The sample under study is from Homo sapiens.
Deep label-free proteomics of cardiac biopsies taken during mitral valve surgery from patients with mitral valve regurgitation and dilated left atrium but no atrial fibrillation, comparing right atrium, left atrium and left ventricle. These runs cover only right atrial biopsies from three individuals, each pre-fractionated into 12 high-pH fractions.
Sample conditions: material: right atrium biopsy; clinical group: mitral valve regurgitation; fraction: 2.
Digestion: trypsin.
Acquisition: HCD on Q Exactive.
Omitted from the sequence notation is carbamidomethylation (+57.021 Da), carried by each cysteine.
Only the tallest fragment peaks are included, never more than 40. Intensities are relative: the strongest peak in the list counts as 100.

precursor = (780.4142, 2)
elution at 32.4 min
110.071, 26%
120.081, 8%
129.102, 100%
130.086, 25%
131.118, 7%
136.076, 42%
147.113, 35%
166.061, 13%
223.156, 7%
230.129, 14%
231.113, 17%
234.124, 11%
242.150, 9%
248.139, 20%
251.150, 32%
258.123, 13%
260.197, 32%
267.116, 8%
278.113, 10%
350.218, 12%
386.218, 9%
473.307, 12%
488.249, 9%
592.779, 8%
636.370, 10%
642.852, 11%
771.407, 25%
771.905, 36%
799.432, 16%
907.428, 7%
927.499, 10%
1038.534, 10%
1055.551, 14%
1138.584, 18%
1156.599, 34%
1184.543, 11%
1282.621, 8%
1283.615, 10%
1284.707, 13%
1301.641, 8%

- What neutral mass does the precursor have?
  The m/z less the proton mass (1.00728), all multiplied by 2, is 1558.814 Da.

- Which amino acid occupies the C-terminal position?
  Lysine, K.

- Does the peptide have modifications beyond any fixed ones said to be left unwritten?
  No reportable modification.

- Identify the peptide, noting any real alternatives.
  QFKTQQYYNVLK - very strong, 99%

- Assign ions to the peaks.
  Imm-F: 120.081
y1-18: 129.102
y1-17: 130.086
Imm-Y: 136.076
y1: 147.113
a2: 248.139
b2-18: 258.123
y2: 260.197
int(YN): 278.113
b3-18: 386.218
y4: 473.307
b4-17: 488.249
y5: 636.370
y10^2: 642.852
parent-18^2: 771.407
parent-17^2: 771.905
y6: 799.432
b7-17: 907.428
y7: 927.499
y8: 1055.551
y9-18: 1138.584
y9: 1156.599
b9-17: 1184.543
b10-18: 1282.621
b10-17: 1283.615

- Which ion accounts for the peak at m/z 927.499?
  Peak m/z 927.499 -> y7: the last 7 residues (QYYNVLK), charge 1+.

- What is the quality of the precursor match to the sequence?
  Theoretical m/z = 780.4145, thus error = -0.3 ppm.

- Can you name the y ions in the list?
  y1, y2, y4, y5, y6, y7, y8, y9 and y10.

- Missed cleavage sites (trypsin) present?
  Missed after K3; count 1.